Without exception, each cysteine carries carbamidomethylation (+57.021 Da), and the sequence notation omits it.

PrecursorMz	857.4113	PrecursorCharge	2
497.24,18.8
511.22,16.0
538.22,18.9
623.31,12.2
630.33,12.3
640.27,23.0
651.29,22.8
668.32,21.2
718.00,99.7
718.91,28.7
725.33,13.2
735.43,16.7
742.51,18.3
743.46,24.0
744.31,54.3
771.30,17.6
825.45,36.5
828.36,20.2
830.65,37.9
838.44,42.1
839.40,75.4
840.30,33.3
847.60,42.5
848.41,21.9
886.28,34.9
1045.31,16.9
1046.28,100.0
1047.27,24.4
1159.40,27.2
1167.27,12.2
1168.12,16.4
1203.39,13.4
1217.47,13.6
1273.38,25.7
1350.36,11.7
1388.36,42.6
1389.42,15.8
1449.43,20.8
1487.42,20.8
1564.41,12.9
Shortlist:
  ILVDNLCDMEM[+15.9949]VNK[+4.0251] (95%)
  ILVDNLCDM[+15.9949]EMVNK[+4.0251] (5%)
Positional isomers that this scan does not fully resolve.
Modified residues: oxidation on M11 and a SILAC label on K14
Chemical formula: C70H116[2H]4N18O25S3
Explained intensity: 49%
Backbone bonds with an ion: 10 of 13
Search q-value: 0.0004
From protein: Protein phosphatase 1 regulatory subunit 12A (PPP1R12A, O14974)
Protein positions: 250-263
Measured neutral mass: 1712.808 Da
Marked peaks (top candidate): {"511.22": "y4", "771.30": "y6", "886.28": "y7", "1046.28": "y8", "1159.40": "y9", "1273.38": "y10", "1388.36": "y11", "1487.42": "y12", "744.31": "y12²⁺", "668.32": "b6", "828.36": "b7", "1203.39": "b10", "1350.36": "b11", "1449.43": "b12", "623.31": "y5-NH3", "735.43": "y12-H2O²⁺", "538.22": "b5-NH3", "651.29": "b6-NH3", "640.27": "y5 or a6", "1047.27": "y8 13C", "1389.42": "y11 13C"}

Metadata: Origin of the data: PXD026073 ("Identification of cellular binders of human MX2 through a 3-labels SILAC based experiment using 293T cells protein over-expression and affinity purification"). The sample was prepared from Homo sapiens. The sample: strain: 293T; material: cell lysate; extract: streptavidin affinity purification. Digestion protease: trypsin. Recorded on LTQ Orbitrap Velos. Fragments were measured at unit resolution, so match them within 0.5 m/z.